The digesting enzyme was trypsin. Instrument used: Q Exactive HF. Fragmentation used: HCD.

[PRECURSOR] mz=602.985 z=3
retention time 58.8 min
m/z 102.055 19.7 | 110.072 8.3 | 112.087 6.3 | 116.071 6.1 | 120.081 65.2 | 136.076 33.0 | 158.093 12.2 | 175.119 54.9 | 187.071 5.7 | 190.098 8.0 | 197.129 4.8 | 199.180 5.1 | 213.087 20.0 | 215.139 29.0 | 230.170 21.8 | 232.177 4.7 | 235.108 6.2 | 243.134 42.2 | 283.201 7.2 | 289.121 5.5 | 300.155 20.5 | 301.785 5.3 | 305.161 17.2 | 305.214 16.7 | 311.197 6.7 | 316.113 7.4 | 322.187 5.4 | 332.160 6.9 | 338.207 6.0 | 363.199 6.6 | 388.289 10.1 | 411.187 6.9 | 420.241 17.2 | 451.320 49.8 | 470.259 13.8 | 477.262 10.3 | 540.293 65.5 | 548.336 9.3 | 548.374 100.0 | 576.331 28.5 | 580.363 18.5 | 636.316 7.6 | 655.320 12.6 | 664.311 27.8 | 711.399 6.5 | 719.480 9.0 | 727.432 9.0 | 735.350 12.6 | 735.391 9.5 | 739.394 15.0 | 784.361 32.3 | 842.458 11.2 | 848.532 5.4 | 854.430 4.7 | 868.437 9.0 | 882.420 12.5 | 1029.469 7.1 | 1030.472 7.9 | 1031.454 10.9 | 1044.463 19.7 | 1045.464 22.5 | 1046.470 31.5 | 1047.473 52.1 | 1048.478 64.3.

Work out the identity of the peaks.
451.320 y1 +K(tmtpro), 580.363 y2 +E, 727.432 y3 +F, 842.458 y4 +D, 470.259 y5++ +P, 420.241 b1 +(tmtpro)-D, 477.262 b2 +G, 576.331 b3 +V, 739.394 b4 +Y, 868.437 b5 +E, 548.336 a3, 711.399 a4, 102.055 imm E, 120.081 imm F, 136.076 imm Y, 305.214 whole tag

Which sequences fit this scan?
(tmtpro)-DGVYEPDFEK(tmtpro)
Match probability: 99%
Likely interfering peptide: (tmtpro)-DEDAFFR [z=2] - 175.119 y1, 322.187 y2, 540.293 y4, 655.320 y5, 664.311 b3, 735.350 b4, 784.361 y6, 882.420 b5